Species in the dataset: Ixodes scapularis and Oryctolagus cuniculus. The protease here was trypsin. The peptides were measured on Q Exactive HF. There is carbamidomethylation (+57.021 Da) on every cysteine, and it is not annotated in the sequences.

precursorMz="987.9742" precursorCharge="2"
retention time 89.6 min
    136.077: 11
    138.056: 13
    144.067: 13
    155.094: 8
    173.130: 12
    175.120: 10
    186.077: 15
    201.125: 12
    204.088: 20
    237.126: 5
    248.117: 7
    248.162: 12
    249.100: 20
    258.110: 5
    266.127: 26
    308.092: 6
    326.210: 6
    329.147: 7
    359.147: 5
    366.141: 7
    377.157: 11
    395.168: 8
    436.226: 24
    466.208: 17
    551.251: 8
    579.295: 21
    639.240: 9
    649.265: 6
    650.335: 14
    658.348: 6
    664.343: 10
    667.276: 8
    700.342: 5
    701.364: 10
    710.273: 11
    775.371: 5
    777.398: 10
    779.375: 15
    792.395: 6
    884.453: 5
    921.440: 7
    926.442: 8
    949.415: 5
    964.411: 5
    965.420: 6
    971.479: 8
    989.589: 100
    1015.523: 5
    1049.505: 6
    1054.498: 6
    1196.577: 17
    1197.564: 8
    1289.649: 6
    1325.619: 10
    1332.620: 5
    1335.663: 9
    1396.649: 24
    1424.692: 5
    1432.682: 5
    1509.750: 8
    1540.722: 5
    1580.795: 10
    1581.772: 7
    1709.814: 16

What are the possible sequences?
HQEAIAEFQEQLDGMTK [99%]

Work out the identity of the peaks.
248.117 -> b2-H2O; 248.162 -> y2; 249.100 -> b2-NH3; 258.110 -> int. QE; 266.127 -> b2; 329.147 -> int. QEA; 377.157 -> b3-H2O; 395.168 -> b3; 436.226 -> y4; 466.208 -> b4; 551.251 -> y5; 579.295 -> b5; 650.335 -> b6; 664.343 -> y6; 775.371 -> y7-NH3; 779.375 -> b7; 792.395 -> y7; 921.440 -> y8; 926.442 -> b8; 1049.505 -> y9; 1054.498 -> b9; 1196.577 -> y10; 1325.619 -> y11; 1396.649 -> y12; 1424.692 -> b12; 1509.750 -> y13; 1580.795 -> y14; 1709.814 -> y15

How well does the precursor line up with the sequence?
Since the calculated m/z is 987.9649, the error works out to +9.4 ppm.